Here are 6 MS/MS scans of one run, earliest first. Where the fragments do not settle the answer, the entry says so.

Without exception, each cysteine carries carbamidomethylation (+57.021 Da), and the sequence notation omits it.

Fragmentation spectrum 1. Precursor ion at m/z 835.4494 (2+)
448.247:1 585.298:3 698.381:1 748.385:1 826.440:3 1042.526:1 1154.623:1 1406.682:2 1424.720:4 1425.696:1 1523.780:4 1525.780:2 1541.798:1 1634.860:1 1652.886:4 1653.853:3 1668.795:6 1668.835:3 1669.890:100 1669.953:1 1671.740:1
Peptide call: KQTGTISQQLHSDVK
Match probability: 0.90
Fragment matches: 448.247 y4; 585.298 y5; 698.381 y6; 826.440 y7; 1154.623 y10; 1406.682 b13-H2O; 1424.720 b13; 1523.780 b14; 1541.798 y14; 1669.890 prec

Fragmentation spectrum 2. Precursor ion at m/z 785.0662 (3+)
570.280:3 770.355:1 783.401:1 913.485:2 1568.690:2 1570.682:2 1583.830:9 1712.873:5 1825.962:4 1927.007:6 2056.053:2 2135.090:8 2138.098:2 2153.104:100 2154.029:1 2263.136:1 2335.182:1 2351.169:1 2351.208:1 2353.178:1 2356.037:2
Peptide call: AEPETLEPAQEEKTVEKEAPK
Match probability: 0.90
Fragment matches: 570.280 int(PETLE); 770.355 b7; 913.485 y16++; 1583.830 y14; 1712.873 y15; 1825.962 y16; 1927.007 y17; 2056.053 y18; 2135.090 y19-H2O; 2153.104 y19; 2353.178 prec

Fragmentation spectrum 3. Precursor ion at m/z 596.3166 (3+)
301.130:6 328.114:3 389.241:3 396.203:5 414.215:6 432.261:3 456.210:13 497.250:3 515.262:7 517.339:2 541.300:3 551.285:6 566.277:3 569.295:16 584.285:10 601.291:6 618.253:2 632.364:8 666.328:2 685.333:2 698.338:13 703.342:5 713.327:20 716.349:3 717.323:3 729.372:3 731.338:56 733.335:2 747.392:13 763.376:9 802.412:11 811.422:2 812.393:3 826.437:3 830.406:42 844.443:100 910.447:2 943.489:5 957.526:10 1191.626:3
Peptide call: HYITSEVLPDDKIEK
Match probability: 0.99
Fragment matches: 301.130 b2; 328.114 int(PDD); 389.241 y3; 396.203 b3-H2O; 414.215 b3; 456.210 int(PDDK); 497.250 b4-H2O; 515.262 b4; 517.339 y4; 569.295 int(PDDKI); 584.285 b5-H2O; 632.364 y5; 698.338 int(PDDKIE); 703.342 a6; 713.327 b6-H2O; 731.338 b6; 747.392 y6; 802.412 a7; 812.393 b7-H2O; 826.437 y7-H2O; 830.406 b7; 844.443 y7; 943.489 b8; 957.526 y8

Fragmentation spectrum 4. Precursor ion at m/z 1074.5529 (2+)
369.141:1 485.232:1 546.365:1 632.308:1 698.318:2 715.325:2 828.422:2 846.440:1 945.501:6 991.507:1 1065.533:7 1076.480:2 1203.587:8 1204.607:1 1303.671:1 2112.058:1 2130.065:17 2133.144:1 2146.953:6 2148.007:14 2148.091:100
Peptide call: QEQVFTLVPDNESDLKTGK
Match probability: 0.90
Fragment matches: 369.141 b3-NH3; 485.232 b4; 546.365 y5; 632.308 b5; 828.422 b7-H2O; 846.440 b7; 945.501 b8; 991.507 y9; 1065.533 prec-H2O++; 1203.587 y11; 2148.091 prec

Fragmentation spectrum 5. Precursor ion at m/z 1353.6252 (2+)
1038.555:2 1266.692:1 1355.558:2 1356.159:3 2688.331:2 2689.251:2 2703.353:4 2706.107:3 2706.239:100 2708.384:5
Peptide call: SYNEHSSSDTFANIDPVYVYNVGK
Match probability: 0.60
Fragment matches: 1038.555 y9; 1266.692 y11; 2706.239 prec

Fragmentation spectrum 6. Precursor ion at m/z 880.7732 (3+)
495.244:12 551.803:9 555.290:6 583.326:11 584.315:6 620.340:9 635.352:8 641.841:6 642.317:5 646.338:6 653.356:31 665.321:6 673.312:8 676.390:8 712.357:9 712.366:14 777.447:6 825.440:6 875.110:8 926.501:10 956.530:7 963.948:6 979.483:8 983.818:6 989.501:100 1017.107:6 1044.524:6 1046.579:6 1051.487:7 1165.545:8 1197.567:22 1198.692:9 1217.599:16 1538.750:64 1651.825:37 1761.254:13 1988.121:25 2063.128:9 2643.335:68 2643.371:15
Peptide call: EDAFDIHIQQILDLPM[Oxidation]VDAEAIK
Match probability: 0.90
Fragment matches: 495.244 y9++; 551.803 y10++; 646.338 y6; 712.366 b12++; 875.110 prec-NH3+++; 989.501 y9; 1051.487 b9-H2O; 1197.567 b10; 1217.599 y11; 1538.750 b13; 1651.825 b14; 2063.128 y18

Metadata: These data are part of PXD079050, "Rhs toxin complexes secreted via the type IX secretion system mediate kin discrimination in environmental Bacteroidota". The material is from Chryseobacterium nematophagum. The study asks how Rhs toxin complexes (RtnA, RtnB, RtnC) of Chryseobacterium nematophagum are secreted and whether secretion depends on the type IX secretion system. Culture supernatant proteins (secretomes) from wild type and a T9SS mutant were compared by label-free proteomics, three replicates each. Experimental condition: material: culture supernatant (secreted proteins); time: overnight culture; extract: TCA precipitation. Enzyme: trypsin. Run on timsTOF HT.